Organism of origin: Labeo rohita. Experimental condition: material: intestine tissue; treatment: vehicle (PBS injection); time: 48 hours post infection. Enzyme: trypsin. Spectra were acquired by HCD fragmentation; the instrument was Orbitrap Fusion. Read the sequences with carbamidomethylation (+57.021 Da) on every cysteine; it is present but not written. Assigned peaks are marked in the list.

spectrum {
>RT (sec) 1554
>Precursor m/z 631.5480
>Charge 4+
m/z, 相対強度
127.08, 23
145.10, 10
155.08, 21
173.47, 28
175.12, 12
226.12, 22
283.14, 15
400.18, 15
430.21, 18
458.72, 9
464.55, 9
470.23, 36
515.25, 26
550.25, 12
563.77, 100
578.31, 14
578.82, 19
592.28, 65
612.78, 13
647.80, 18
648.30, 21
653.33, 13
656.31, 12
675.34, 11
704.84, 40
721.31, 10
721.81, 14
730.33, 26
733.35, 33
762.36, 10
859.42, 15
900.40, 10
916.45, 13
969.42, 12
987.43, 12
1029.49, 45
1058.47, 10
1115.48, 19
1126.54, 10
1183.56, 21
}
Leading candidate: no confident match
Observed mass: 2522.163 Da